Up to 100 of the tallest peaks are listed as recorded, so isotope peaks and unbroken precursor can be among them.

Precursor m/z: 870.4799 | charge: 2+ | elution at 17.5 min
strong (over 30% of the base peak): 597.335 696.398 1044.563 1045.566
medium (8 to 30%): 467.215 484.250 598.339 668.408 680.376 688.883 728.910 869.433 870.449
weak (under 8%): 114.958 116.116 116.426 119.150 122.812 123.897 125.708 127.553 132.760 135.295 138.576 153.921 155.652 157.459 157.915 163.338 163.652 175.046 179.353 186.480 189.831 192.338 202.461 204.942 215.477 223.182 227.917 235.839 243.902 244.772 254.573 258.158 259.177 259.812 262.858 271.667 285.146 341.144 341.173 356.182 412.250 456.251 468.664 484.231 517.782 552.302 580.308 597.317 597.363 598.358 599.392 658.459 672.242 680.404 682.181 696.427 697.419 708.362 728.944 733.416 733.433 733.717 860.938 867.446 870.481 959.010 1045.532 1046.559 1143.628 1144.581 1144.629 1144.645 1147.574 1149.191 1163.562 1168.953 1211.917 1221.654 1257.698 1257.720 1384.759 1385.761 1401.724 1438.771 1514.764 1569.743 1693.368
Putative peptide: [+57.0215]-NLAQLVPDVGSITSLR
Probability: 35%
Peak assignments: 412.250 int AQLV | 456.251 a4+ | 467.215 b4-NH3+ | 484.250 b4+ | 580.308 b5-NH3+ | 597.335 b5+ | 598.339 b5+ isotope | 668.408 a6+ | 696.398 b6+ | 733.416 y7+ | 870.481 precursor++ | 1044.563 y10+ | 1045.566 y10+ isotope | 1143.628 y11+ | 1144.629 y11+ isotope | 1384.759 y13+ | 1385.761 y13+ isotope | 1438.771 y14-NH3+

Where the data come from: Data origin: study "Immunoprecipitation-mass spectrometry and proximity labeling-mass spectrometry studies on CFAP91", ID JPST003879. The sample was sourced from Mus musculus. The sample: method: nanoLC-MS/MS, timsTOF Pro. The digesting enzyme was trypsin.